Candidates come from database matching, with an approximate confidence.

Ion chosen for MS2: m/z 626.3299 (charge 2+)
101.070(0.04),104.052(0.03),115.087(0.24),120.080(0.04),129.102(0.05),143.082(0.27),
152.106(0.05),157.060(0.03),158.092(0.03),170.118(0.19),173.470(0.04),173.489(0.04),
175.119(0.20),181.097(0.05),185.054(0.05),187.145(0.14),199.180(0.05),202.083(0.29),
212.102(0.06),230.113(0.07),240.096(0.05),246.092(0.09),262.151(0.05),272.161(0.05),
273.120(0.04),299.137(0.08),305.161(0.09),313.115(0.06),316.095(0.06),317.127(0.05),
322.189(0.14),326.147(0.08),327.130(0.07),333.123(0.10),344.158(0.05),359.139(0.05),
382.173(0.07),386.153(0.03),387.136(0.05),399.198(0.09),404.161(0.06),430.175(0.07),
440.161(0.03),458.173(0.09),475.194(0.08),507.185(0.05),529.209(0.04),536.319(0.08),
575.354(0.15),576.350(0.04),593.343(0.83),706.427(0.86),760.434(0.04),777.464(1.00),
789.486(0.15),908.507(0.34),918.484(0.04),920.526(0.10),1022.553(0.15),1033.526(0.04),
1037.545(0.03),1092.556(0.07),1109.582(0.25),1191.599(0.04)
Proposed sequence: AASNMALGK[+86.0368]FR
Match confidence: 90%
Modified residues: hydroxyisobutyrylation on K9
Error: +0.9 ppm
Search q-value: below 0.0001
Protein match: Serine/threonine-protein phosphatase 5 (Ppp5c, Q60676)
Location: 103-113
Taxon: Mus musculus
Order taken from the database: none
What each peak is: 104.052 is imm(M) | 115.087 is a2+ | 120.080 is imm(F) | 143.082 is b2+ | 158.092 is y1-NH3+ | 175.119 is y1+ | 202.083 is internal-SN | 212.102 is b3-H2O+ | 230.113 is b3+ | 246.092 is internal-NM | 272.161 is internal-GK[+86.0368] | 273.120 is internal-ASN | 305.161 is y2-NH3+ | 317.127 is internal-NMA | 322.189 is y2+ | 326.147 is b4-H2O+ | 327.130 is b4-NH3+ | 333.123 is internal-SNM | 344.158 is b4+ | 404.161 is internal-ASNM | 458.173 is b5-NH3+ | 475.194 is b5+ | 529.209 is b6-NH3+ | 536.319 is y3+ | 593.343 is y4+ | 706.427 is y5+ | 760.434 is y6-NH3+ | 777.464 is y6+ | 908.507 is y7+ | 1022.553 is y8+ | 1092.556 is y9-NH3+ | 1109.582 is y9+

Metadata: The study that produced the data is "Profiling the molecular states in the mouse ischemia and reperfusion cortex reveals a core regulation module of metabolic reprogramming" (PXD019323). Origin (species): Mus musculus. Peptides were generated by digestion with trypsin. Instrument = Q Exactive Plus; fragmentation = HCD.